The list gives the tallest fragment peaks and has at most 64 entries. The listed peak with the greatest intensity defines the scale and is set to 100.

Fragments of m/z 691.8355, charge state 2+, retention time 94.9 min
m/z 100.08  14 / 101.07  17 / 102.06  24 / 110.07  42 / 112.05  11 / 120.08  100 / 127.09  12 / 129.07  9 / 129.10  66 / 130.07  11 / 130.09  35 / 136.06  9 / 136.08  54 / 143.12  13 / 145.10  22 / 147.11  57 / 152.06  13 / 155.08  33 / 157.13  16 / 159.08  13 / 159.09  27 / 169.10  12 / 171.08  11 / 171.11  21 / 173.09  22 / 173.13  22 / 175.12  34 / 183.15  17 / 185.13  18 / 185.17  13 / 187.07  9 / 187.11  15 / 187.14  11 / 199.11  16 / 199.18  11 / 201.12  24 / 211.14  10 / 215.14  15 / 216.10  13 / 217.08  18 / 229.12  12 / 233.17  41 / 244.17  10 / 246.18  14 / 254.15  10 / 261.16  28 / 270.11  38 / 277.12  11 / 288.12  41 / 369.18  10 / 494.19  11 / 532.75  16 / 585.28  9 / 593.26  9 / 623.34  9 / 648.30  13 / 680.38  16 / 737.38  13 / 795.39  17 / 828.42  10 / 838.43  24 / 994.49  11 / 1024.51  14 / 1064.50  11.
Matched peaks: 147.11 -> y1, 246.18 -> y2, 623.34 -> y5, 737.38 -> y6, 838.43 -> y7, 1024.51 -> y8, 173.09 -> b2, 288.12 -> b3, 129.10 -> y1-H2O, 130.09 -> y1-NH3, 155.08 -> b2-H2O, 270.11 -> b3-H2O, 145.10 -> a2, 494.19 -> int TNYD, 136.08 -> immonium Y, 159.09 -> immonium W
Possible peptides: {"ATDAWTNYDVVK": "confident, 99%"}
Calculated monoisotopic mass: 1381.6514 Da; Precursor mass error: +3.7 ppm; Share of listed intensity explained: 37%; Cleavages seen: 8 of 11; Residues the ladder does not order: A1-T2, Y8-V10

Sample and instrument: The study's record names Caenorhabditis elegans and Homo sapiens. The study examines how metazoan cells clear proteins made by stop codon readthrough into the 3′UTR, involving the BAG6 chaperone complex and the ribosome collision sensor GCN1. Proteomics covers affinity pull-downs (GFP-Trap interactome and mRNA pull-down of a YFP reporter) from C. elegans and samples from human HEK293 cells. The digestion used trypsin. Spectra from Q Exactive HF, fragmentation method HCD.